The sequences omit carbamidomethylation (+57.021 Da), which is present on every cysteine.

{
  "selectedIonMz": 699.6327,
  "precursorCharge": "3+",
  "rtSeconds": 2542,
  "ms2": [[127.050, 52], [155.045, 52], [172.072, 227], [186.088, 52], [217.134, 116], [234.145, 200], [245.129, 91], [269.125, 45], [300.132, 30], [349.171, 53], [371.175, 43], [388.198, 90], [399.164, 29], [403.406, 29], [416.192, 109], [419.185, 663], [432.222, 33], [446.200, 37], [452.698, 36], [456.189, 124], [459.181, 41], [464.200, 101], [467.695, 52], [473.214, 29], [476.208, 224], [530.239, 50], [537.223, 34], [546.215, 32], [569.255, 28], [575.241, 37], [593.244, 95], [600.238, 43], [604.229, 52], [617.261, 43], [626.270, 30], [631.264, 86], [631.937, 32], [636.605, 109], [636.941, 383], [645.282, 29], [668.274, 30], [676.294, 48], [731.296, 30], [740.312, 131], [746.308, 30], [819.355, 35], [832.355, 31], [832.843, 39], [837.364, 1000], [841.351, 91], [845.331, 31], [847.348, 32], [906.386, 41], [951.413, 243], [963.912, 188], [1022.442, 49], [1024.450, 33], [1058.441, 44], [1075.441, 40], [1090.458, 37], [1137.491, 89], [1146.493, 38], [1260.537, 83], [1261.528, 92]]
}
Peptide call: GNPFGGSETNGGANPFEDDSK, probability 0.99
PTMs: none | Formula: C87H125N25O36 | Calculated monoisotopic mass: 2095.8719 Da | Bonds covered: 16 of 20 | From protein: Protein kinase C and casein kinase substrate in neurons protein 1 (PACSIN1, Q9BY11) | Residues: 366-386 | Taxon: Homo sapiens
Assignments: 234.145 -> y2 | 349.171 -> y3 | 464.200 -> y4 | 593.244 -> y5 | 740.312 -> y6 | 837.364 -> y7 | 419.185 -> y7 2+ | 951.413 -> y8 | 476.208 -> y8 2+ | 1022.442 -> y9 | 676.294 -> y13 2+ | 841.351 -> y17 2+ | 172.072 -> b2 | 269.125 -> b3 | 416.192 -> b4 | 473.214 -> b5 | 530.239 -> b6 | 617.261 -> b7 | 746.308 -> b8 | 847.348 -> b9 | 1075.441 -> b12 | 1146.493 -> b13 | 1260.537 -> b14 | 575.241 -> y5-H2O | 819.355 -> y7-H2O | 467.695 -> y8-NH3 2+ | 832.355 -> y17-H2O 2+ | 832.843 -> y17-NH3 2+ | 906.386 -> y18-NH3 2+ | 155.045 -> b2-NH3 | 399.164 -> b4-NH3 | 456.189 -> b5-NH3 | 600.238 -> b7-NH3 | 388.198 -> a4 | 186.088 -> int AN | 217.134 -> int PF-CO | 245.129 -> int PF | 300.132 -> int NGGA | 604.229 -> int PFEDD

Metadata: Sample source (organism): Homo sapiens. Fragmentation method: HCD.